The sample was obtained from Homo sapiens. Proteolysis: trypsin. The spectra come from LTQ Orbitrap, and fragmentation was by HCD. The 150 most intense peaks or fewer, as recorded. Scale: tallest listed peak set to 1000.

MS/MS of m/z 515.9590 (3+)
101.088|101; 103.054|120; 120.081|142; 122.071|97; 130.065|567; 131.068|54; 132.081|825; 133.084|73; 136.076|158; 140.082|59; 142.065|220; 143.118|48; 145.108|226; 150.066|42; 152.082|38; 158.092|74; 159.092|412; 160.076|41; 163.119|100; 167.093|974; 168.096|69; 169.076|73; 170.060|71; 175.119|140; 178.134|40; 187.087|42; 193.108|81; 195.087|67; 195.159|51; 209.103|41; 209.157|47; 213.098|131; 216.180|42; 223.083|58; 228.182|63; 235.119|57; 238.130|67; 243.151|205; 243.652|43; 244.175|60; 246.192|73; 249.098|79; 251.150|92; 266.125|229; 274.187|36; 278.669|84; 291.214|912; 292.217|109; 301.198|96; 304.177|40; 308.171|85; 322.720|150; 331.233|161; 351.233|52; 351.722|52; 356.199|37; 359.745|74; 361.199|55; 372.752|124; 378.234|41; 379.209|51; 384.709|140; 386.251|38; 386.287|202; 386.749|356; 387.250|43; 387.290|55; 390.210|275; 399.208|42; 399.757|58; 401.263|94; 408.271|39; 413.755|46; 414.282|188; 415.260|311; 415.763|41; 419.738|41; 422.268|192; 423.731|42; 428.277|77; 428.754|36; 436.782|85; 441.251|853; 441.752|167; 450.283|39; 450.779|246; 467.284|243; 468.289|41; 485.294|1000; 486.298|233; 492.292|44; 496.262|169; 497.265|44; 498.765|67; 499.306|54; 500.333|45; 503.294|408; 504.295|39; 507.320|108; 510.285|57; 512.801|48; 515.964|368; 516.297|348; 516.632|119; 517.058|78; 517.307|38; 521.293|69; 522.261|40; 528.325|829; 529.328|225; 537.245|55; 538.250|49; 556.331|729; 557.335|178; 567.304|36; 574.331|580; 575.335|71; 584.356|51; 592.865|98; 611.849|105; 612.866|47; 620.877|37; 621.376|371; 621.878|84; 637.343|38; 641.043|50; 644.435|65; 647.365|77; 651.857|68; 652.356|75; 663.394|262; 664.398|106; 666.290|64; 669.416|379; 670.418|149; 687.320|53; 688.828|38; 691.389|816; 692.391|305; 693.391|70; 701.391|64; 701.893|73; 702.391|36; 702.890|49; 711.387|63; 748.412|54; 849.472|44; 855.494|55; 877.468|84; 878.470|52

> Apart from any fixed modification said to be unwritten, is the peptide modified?
Affirmative: an iTRAQ 4-plex tag on the N-terminus, carbamidomethylation on H9 and an iTRAQ 4-plex tag on K10.

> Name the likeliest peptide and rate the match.
(+144.10)-VGINYWLAH(+57.02)K(+144.10) - very likely, 90%

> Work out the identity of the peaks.
imm. Y at 136.076, whole tag at 145.108, imm. W at 159.092, a1+ at 216.180, y2++ at 243.151, y2++ iso1 at 243.652, b1+ at 244.175, y1-NH3+ at 274.187, y3++ at 278.669, y1+ at 291.214, y1+ iso1 at 292.217, b2+ at 301.198, internal-LAH(+57.02) at 379.209, a3+ at 386.287, a3+ iso1 at 387.290, b3+ at 414.282, y5-NH3++ at 419.738, y2-H2O+ at 467.284, y2-H2O+ iso1 at 468.289, y2+ at 485.294, y2+ iso1 at 486.298, a4+ at 500.333, p-NH3+++ at 510.285, p+++ at 515.964, p+++ iso1 at 516.297, p+++ iso2 at 516.632, b4+ at 528.325, b4+ iso1 at 529.328, y3+ at 556.331, y3+ iso1 at 557.335, y9++ at 651.857, y9++ iso1 at 652.356, a5+ at 663.394, a5+ iso1 at 664.398, y4+ at 669.416, y4+ iso1 at 670.418, b5+ at 691.389, b5+ iso1 at 692.391, b5+ iso2 at 693.391, a6+ at 849.472, y5+ at 855.494, b6+ at 877.468, b6+ iso1 at 878.470

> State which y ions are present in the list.
y1, y2, y3, y4, y5 and y9.

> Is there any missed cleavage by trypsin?
None were missed.